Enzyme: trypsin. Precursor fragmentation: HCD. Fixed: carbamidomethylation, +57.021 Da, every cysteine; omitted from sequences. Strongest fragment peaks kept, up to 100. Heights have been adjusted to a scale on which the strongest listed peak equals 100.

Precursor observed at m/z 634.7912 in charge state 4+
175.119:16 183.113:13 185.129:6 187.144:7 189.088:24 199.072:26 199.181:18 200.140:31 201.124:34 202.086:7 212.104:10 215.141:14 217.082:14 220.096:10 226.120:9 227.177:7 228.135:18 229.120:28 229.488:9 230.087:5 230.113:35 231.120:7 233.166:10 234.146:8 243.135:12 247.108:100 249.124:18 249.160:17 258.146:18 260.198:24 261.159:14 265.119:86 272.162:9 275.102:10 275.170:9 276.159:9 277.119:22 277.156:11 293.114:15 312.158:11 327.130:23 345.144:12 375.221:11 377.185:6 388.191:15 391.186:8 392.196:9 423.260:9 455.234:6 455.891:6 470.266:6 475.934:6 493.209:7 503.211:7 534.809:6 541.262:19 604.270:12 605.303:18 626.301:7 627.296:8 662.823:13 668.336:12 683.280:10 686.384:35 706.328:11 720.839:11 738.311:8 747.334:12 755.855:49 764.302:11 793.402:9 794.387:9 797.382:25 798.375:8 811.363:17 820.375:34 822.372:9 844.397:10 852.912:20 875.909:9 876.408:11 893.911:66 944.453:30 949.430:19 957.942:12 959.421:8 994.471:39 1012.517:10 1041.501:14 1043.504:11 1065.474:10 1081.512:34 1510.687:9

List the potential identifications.
EYLDTQFEADDKHFEMNYIK, firm

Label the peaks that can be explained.
265.119: a2+; 893.911: y14++; 755.855: y12++; 1081.512: y8+; 820.375: y13++; 944.453: y7+; 797.382: y6+; 260.198: y2+; 327.130: internal DTQ-H2O; 541.262: y8++; 949.430: y15-NH3++; 605.303: y9++; 811.363: y13-H2O++; 293.114: b2+; 388.191: b3-H2O+; 662.823: y10++; 668.336: y5+; 345.144: internal DTQ; 604.270: b5-H2O+; 957.942: y15++; 747.334: y12-NH3++; 275.102: b2-H2O+; 1510.687: y12+; 423.260: y3+; 503.211: b4-H2O+; 377.185: internal TQF